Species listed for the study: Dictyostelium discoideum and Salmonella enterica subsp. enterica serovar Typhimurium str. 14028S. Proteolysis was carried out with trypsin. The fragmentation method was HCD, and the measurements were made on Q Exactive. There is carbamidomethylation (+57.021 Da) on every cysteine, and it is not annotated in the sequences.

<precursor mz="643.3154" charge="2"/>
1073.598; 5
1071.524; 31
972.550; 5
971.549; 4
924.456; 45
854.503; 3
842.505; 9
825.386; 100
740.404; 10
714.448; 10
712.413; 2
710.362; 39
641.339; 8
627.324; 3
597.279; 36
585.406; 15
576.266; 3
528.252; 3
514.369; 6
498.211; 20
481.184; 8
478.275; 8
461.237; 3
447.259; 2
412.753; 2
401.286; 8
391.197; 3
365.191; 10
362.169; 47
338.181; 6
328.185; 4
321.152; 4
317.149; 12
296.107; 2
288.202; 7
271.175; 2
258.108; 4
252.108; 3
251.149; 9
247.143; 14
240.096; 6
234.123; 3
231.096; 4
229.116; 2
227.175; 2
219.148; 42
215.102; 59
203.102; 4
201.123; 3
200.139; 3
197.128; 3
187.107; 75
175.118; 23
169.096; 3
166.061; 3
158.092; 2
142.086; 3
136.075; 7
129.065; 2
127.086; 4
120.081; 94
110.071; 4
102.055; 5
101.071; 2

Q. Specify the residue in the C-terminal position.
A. Arginine, symbol R.

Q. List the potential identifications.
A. DVFVDIVCYR
Conf.: very high
Competing matches: nothing close

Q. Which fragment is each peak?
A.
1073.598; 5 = ?
1071.524; 31 = y8
972.550; 5 = ?
971.549; 4 = ?
924.456; 45 = y7
854.503; 3 = ?
842.505; 9 = ?
825.386; 100 = y6
740.404; 10 = ?
714.448; 10 = ?
712.413; 2 = ?
710.362; 39 = y5
641.339; 8 = ?
627.324; 3 = ?
597.279; 36 = y4
585.406; 15 = ?
576.266; 3 = b5
528.252; 3 = ?
514.369; 6 = ?
498.211; 20 = y3
481.184; 8 = y3-NH3
478.275; 8 = ?
461.237; 3 = b4
447.259; 2 = ?
412.753; 2 = ?
401.286; 8 = ?
391.197; 3 = ?
365.191; 10 = ?
362.169; 47 = b3
338.181; 6 = y2
328.185; 4 = internal VDI
321.152; 4 = y2-NH3
317.149; 12 = ?
296.107; 2 = ?
288.202; 7 = ?
271.175; 2 = ?
258.108; 4 = ?
252.108; 3 = ?
251.149; 9 = ?
247.143; 14 = internal VF
240.096; 6 = ?
234.123; 3 = ?
231.096; 4 = ?
229.116; 2 = internal DI
227.175; 2 = ?
219.148; 42 = internal VF-CO
215.102; 59 = b2
203.102; 4 = ?
201.123; 3 = internal DI-CO
200.139; 3 = ?
197.128; 3 = ?
187.107; 75 = a2
175.118; 23 = y1
169.096; 3 = ?
166.061; 3 = ?
158.092; 2 = y1-NH3
142.086; 3 = ?
136.075; 7 = imm Y
129.065; 2 = ?
127.086; 4 = ?
120.081; 94 = imm F
110.071; 4 = ?
102.055; 5 = ?
101.071; 2 = ?
Another precursor seems to contribute: IHNIYVLTEQEALLLR (3+, m/z 642.37): 251.149 [b2]; 288.202 [y2]; 365.191 [b3]; 401.286 [y3]; 478.275 [b4]; 514.369 [y4]; 585.406 [y5]; 641.339 [b5]; 714.448 [y6]; 740.404 [b6]; 842.505 [y7]; 971.549 [y8]